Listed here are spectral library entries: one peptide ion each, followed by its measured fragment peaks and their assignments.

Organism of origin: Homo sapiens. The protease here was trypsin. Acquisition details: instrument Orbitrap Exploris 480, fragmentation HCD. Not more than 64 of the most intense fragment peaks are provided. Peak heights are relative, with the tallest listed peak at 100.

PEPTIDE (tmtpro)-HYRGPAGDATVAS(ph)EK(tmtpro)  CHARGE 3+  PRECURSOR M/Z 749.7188
110.071 25 imm(H)
114.091 10
230.170 35
232.177 12
233.181 22
274.092 19
305.214 61 cleaved tag
323.226 17
388.286 33
442.274 19 b1
451.321 92 y1
503.244 11
548.373 44
579.803 80 b8^2
580.362 22 y2
605.391 23
615.323 16 b9^2
619.809 16
620.320 10
628.815 11
649.382 16 y3-H3PO4
651.850 18
656.843 30 b10-H2O^2
657.333 10 b10-NH3^2
665.846 46 b10^2
677.349 12
700.905 58
701.884 14
702.451 12
709.946 22
711.060 16
715.379 14 b11^2
715.881 22 b11^2+i
717.058 100 prec-H3PO4^3
719.413 11
720.425 54 y4-H3PO4
723.065 41
751.394 21
785.407 10 b13-H3PO4^2
785.910 12 b13-H3PO4^2+i
806.437 11
831.418 11
833.441 10
849.433 11
853.519 15
922.985 12
986.017 14
988.512 19
991.572 27 y7-H3PO4
994.519 14
995.019 72
1003.487 15
1004.027 27
1004.516 17
1006.029 17
1006.536 26
1158.600 41 b8
1239.675 14
1245.715 11
1401.764 16 a11
1429.742 11 b11
1828.878 14
1831.925 11
1838.933 16
Confidence: confident, 99%

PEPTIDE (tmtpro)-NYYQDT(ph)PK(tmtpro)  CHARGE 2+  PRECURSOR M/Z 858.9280
110.071 14
167.082 8
196.108 7
226.119 7
227.103 11
230.170 30
232.177 12
233.181 16
250.119 7
296.125 14
305.214 44 cleaved tag
339.167 7
388.288 23
419.258 14 b1
423.199 8
424.182 7
436.183 11
451.320 51 y1
454.194 8
475.284 28
476.287 34
511.215 7
538.354 20
548.373 97 y2
582.322 11 b2
595.374 44
606.290 6
617.396 12
631.413 8 y3-H3PO4
661.384 12
682.406 97
705.421 6
717.433 29
738.344 8
743.444 100
745.396 8 b3
746.440 6 y4-H3PO4
752.447 7
761.452 74
761.938 6
770.453 11
779.466 47
795.490 25
801.918 9
810.435 24
819.452 16
825.376 6
826.779 8
841.424 7
861.512 6
873.448 7 b4
874.447 8
882.521 46
953.560 28
988.476 11 b5
989.476 12 b5+i
1071.506 12 b6-H3PO4
1072.504 17
1179.656 18
1458.726 7
1462.756 7
1463.765 9
1464.744 8
1482.758 6
Confidence: confident, 99%

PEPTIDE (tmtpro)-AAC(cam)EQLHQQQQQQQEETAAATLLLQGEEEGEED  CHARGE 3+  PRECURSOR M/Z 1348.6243
110.071 19 imm(H)
138.055 89
168.066 39
186.076 21
187.071 55 int GE
204.087 73
241.082 49 int EE-H2O
245.077 30 y2-H2O
259.093 49 int EE
274.093 29
298.103 58 int GEE-H2O
305.214 20 cleaved tag
316.114 54 int GEE
366.140 31
368.157 20
376.252 49 b1
409.136 35
427.146 50
445.156 37 int GEEE
447.288 23 b2
451.321 25
556.188 21
578.194 21 y5
613.211 21
621.815 31 b8^2
685.846 34 b9^2
736.364 36 b4
749.873 37 b10^2
750.372 42 b10^2+i
813.903 54 b11^2
822.417 21
864.424 89 b5
877.933 42 b12^2
878.433 71 b12^2+i
941.961 53 b13^2
977.505 100 b6
1003.351 25 y9-H2O
1005.990 54 b14^2
1021.360 30 y9
1062.007 20 b15-NH3^2
1070.513 44 b15^2
1071.016 72 b15^2+i
1114.567 71 b7
1127.025 35
1135.035 45 b16^2
1135.543 69 b16^2+i
1168.540 24
1176.555 27 b17-H2O^2
1177.052 84 b17-NH3^2
1185.560 33 b17^2
1212.572 58 b18-NH3^2
1221.073 21 b18^2
1221.578 76
1242.623 52 b8
1248.090 20 b19-NH3^2
1248.582 34 b19-NH3^2+i
1256.594 29 b19^2
1257.095 71 b19^2+i
1292.111 19 b20^2
1292.614 44 b20^2+i
1333.631 22 b21-H2O^2
1334.134 47 b21-NH3^2
1370.678 26 b9
1498.737 23 b10
Confidence: confident, 99%

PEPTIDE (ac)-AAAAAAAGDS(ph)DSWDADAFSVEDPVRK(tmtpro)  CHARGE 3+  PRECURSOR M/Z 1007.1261
115.086 3 int AA-CO
138.055 9
143.081 8 int AA
159.092 3 imm(W)
168.065 4
169.097 4
185.092 37 b2
204.087 6
214.118 10 int AAA
228.134 7 a3
230.170 4
256.129 78 b3
285.156 5 int AAAA
305.214 4 cleaved tag
327.166 100 b4
371.174 3
371.239 3
388.288 3
398.203 77 b5
402.275 25 y4^2
428.141 3
444.136 3
451.320 9 y1
459.788 4 y5^2
469.240 28 b6
515.173 3
524.309 4 y6^2
540.277 3 b7
573.844 3 y7^2
617.359 10 y8^2
643.406 4
646.416 4
647.420 4
648.424 6
690.894 7 y9^2
726.412 21 y10^2
783.925 9 y11^2
786.516 8 y4-NH3
798.267 3
803.542 62 y4
816.278 3
819.444 20 y12^2
876.958 15 y13^2
918.568 6 y5
969.997 9 y14^2
1002.343 3
1013.513 10 y15^2
1047.611 7 y6
1105.537 5 y17-H3PO4^2
1146.679 5 y7
1163.052 4 y18-H3PO4^2
1191.562 10 y19-H3PO4^2
1192.063 17 y19-H3PO4^2+i
1218.576 3
1227.082 6 y20-H3PO4^2
1227.580 10 y20-H3PO4^2+i
1233.712 12 y8
1262.599 3 y21-H3PO4^2
1263.099 5 y21-H3PO4^2+i
1380.780 7 y9
1451.817 7 y10
1566.846 4 y11
1637.883 3 y12
1752.910 3 y13
Confidence: fairly confident, 95%